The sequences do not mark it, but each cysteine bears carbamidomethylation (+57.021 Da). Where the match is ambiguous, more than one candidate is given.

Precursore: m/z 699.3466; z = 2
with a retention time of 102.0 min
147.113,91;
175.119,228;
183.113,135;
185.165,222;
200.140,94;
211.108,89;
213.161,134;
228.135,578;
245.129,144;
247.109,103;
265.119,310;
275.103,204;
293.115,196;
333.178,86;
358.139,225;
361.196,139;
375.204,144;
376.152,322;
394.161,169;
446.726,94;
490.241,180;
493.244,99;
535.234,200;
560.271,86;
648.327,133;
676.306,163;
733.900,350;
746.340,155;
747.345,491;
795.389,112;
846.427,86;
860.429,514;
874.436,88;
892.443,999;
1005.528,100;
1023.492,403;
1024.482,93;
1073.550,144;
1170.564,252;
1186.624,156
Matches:
1. LNFYLAADEWR (confidence 0.99)
PTMs: none; Chemical formula: C66H92N16O18; Calculated monoisotopic mass: 1396.6776 Da; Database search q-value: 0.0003; Neutral mass: 1396.679 Da
Peaks accounted for:
ion	m/z
y1	175.119
y2	361.196
y3	490.241
y5	676.306
y6	747.345
y7	860.429
y8	1023.492
y9	1170.564
b2	228.135
b3	375.204
b2-NH3	211.108
a2	200.140
Likely co-fragmented peptide: EYTIPFLSDADK/2 at m/z 699.85, with y1 147.113, b2 293.115, y3 333.178, b3 394.161, y5 535.234, y7 795.389, y8 892.443, y9 1005.528

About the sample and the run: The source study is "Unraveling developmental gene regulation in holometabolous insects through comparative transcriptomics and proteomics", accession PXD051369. The analysed material came from Bombyx mori. Sample conditions: material: whole animal; time: pupa, day 3 post-pupation; stage: pupa. Peptides were generated by digestion with trypsin. Acquisition details: instrument Orbitrap Exploris 480, fragmentation HCD.